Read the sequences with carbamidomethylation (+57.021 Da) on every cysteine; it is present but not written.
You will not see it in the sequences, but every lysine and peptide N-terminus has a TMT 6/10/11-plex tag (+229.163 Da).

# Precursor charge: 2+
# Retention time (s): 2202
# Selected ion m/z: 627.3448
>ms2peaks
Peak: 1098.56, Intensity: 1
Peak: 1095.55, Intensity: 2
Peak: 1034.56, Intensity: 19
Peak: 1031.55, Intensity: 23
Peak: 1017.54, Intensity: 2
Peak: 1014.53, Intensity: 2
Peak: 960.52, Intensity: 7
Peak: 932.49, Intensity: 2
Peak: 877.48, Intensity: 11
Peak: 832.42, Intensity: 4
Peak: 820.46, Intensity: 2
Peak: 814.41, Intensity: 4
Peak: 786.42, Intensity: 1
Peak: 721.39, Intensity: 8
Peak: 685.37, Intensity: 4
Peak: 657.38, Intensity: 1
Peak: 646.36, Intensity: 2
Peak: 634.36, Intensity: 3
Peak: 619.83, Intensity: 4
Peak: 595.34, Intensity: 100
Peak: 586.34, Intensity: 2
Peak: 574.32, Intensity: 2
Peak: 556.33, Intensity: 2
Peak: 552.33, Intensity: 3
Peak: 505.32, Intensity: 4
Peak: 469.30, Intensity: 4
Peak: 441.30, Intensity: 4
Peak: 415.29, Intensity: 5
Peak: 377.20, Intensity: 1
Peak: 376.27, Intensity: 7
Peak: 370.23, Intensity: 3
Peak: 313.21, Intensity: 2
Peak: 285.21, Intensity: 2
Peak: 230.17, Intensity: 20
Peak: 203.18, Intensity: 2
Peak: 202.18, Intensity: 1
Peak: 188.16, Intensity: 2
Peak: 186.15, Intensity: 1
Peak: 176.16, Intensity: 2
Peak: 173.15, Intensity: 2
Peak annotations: 595.34 = p-CH4SO++ | 230.17 = whole tag | 877.48 = y6 | 721.39 = y4 | 376.27 = y1 | 505.32 = y2 | 685.37 = b5-CH4SO | 814.41 = b6-CH4SO | 469.30 = b3-CH4SO | 634.36 = y3 | 370.23 = b2-CH4SO | 820.46 = y5 | 556.33 = b4-CH4SO | 377.20 = b1
Putative peptide: M[+15.9949]GVSEEK
Estimated probability: 90%
Chemical formula: C47[13C]8H94N10[15N]2O18S
Calculated mass: 1252.6739 Da
Intensity explained: 64%
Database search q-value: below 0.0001
Observed mass: 1252.675 Da
Order taken from the database: none

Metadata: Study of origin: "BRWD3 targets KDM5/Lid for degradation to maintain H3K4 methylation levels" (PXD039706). Derived from Drosophila melanogaster. Sample details: material: embryos; time: 18-24 h after egg laying; extract: anti-HA immunoprecipitation; mixed conditions: BRWD3-HA IP and Oregon-R control IP, 3 replicates each. Proteolytic enzyme: trypsin. Instrument: Orbitrap Fusion, HCD.